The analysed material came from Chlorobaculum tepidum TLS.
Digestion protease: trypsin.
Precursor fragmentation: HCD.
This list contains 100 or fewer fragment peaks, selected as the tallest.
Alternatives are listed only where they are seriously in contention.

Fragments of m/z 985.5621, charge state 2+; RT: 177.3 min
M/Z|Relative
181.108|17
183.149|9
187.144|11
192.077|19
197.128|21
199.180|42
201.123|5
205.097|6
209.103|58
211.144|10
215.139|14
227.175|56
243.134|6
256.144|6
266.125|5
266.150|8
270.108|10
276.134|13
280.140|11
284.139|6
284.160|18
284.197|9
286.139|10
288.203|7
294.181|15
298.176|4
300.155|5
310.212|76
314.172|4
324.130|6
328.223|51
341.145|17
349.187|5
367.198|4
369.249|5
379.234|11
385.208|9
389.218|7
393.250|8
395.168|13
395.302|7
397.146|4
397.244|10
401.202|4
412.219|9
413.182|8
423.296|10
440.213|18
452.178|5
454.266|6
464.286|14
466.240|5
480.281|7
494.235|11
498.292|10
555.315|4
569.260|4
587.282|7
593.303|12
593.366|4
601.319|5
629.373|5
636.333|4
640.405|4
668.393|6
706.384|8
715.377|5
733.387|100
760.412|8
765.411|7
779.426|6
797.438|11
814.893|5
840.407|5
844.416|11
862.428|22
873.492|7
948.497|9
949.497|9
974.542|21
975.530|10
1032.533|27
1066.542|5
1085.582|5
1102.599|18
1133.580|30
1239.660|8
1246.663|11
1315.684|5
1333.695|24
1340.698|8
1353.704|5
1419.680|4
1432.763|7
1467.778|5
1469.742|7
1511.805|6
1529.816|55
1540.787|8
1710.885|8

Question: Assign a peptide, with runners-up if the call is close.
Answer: IITLPVSLTGLEPGDAVFK (prob. 0.99)

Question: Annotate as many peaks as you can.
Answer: 183.149 int(LP-CO), 187.144 int(IT-CO), 197.128 int(PV), 199.180 a(2)+, 201.123 int(SL), 211.144 int(LP), 215.139 int(IT), 227.175 b(2)+, 243.134 int(LE), 266.150 int(PVS-H2O), 270.108 int(PGD), 284.160 int(PVS), 286.139 int(DAV), 294.181 y(2)+, 300.155 int(GLE), 310.212 b(3)-H2O+, 328.223 b(3)+, 341.145 int(PGDA), 393.250 y(3)+, 397.244 int(LPVS), 401.202 int(TGLE), 423.296 b(4)-H2O+, 440.213 int(PGDAV), 464.286 y(4)+, 498.292 int(PVSLT), 555.315 int(PVSLTG), 587.282 int(PGDAVF), 636.333 y(6)+, 715.377 y(7)-H2O+, 733.387 y(7)+, 765.411 y(15)++, 844.416 y(8)-H2O+, 862.428 y(8)+, 1032.533 y(10)+, 1133.580 y(11)+, 1246.663 y(12)+, 1315.684 y(13)-H2O+, 1333.695 y(13)+, 1432.763 y(14)+, 1511.805 y(15)-H2O+, 1529.816 y(15)+